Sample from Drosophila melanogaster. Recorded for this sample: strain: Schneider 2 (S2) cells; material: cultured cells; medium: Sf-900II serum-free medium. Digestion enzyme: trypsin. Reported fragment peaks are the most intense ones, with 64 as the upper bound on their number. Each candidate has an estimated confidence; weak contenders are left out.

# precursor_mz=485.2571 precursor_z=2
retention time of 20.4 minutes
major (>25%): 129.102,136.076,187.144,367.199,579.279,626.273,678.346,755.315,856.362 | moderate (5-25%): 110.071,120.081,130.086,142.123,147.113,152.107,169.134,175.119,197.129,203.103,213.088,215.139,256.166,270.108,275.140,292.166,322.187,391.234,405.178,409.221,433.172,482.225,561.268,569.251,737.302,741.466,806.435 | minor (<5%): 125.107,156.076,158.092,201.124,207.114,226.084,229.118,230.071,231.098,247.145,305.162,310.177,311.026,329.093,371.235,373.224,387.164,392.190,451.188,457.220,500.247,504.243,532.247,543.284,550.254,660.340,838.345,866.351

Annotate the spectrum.
y1-H2O (129.102), y1-NH3 (130.086), imm(Y) (136.076), y1 (147.113), int. PDG (270.108), b2-NH3 (275.140), b2 (292.166), y2 (310.177), y3 (367.199), b3-H2O (373.224), b3 (391.234), int. PDGY (433.172), y4 (482.225), y5-H2O (561.268), y5 (579.279), b6 (660.340), y6 (678.346), y7 (806.435)

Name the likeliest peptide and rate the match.
YKVPDGYK
Match confidence: 99%
Alternative assignments: none close

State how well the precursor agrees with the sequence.
m/z (calc) = 485.2556; error = +3.0 ppm.

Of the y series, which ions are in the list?
y1, y2, y3, y4, y5, y6 and y7.

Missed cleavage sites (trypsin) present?
1 in total, after K2.

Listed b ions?
b2, b3 and b6.